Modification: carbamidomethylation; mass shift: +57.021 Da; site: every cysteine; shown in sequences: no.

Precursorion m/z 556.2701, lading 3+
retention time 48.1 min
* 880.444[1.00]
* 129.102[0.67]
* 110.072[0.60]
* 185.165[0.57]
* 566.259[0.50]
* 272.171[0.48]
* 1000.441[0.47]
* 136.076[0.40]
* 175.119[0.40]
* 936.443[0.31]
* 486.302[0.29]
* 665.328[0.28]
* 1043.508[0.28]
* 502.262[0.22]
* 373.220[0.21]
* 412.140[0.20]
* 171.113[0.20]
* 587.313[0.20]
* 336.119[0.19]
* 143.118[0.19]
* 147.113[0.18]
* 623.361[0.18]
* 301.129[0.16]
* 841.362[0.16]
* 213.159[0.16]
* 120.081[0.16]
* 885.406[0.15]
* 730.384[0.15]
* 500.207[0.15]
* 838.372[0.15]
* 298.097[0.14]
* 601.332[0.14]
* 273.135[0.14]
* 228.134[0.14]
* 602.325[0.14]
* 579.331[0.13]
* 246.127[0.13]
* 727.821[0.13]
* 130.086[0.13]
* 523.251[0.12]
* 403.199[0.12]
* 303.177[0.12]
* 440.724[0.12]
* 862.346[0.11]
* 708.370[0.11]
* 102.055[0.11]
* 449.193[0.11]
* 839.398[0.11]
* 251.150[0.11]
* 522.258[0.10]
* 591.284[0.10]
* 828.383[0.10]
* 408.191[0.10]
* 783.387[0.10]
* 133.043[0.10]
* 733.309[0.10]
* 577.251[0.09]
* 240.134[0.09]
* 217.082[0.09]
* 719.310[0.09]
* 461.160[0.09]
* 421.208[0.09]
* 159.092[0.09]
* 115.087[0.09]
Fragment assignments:
ion	m/z
y1 +K	147.113
y4 +LT(+27.99)P	486.302
y5 +H	623.361
y6 +C	783.387
y7 +P	880.444
y7^2+	440.724
y8 +Y	1043.508
y8^2+	522.258
y11^2+ +NCH	727.821
b2 +VL	213.159
y1-H2O	129.102
y1-NH3	130.086
y5-H2O^2+	303.177
y11-NH3^2+	719.310
a2	185.165
NCH internal	412.140
CHY internal	461.160
imm H	110.072
imm C(cam)	133.043
imm Y	136.076
Match: VLNCHYPCHLT(+27.99)PK (very likely)
Modified residues: formylation on T11; Chemical formula: C73H111N21O20S2; Theoretical neutral mass: 1665.7756 Da; Bonds covered: 7 of 12; Measured neutral mass: 1665.788 Da; Order not fixed by the main ion series: V1-L2, N3-H5, L10-P12

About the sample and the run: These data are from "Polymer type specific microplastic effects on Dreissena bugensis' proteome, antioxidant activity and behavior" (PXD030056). Taxonomy: Dreissena rostriformis bugensis. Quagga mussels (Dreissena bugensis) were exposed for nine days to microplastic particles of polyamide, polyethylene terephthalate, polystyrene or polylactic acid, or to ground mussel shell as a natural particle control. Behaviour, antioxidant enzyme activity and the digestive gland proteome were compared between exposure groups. The sample: material: digestive gland. Cleaved with trypsin. Instrument used: Q Exactive HF-X.